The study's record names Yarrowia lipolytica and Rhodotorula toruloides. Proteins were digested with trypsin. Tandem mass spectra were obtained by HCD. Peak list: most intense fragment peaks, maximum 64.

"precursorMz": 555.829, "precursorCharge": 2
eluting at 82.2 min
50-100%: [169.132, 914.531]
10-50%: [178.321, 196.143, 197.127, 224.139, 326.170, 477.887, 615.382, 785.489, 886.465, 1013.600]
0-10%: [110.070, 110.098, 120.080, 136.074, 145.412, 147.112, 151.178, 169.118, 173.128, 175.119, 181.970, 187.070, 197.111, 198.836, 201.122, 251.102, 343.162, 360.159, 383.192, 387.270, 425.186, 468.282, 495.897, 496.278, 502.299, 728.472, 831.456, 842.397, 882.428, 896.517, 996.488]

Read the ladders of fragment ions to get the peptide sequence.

Precursor at m/z 555.829 and 2+, hence neutral mass 1109.643 Da.

The y-ion series, read from the C-terminus, with a start of 19.018 (water plus a proton):
y1 175.119: +156.101 = R
y3 387.270: +212.151 = maybe L/I + V; order not shown
y4 502.299: +115.029 = D
y5 615.382: +113.083 = L/I
y6 728.472: +113.090 = L/I
y7 785.489: +57.017 = G
y8 914.531: +129.042 = E
y9 1013.600: +99.069 = V
Final y -> MH+: 97.05 = P

b ladder as read from the N-terminus, with a proton (1.007) as the base:
b2 197.127: +196.120 = maybe P + V; order not shown
b3 326.170: +129.043 = E
b4 383.192: +57.022 = G
b5 496.278: +113.086 = L/I

These steps get as far as PVEGLLD[gap 212.151]R, leaving the gaps open. L stands for leucine or isoleucine, which have the same mass.

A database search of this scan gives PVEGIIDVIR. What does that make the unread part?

212.151 Da is VI, whose residues add up to 212.152.
Whole peptide: calculated 1109.644 Da, measured 1109.643.

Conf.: near certain, 99%
Ion assignments: 175.119: y1, 387.270: y3, 502.299: y4, 615.382: y5, 728.472: y6, 785.489: y7, 914.531: y8, 1013.600: y9, 197.127: b2, 326.170: b3, 383.192: b4, 496.278: b5, 896.517: y8-H2O, 169.132: a2, 468.282: a5, 187.070: int EG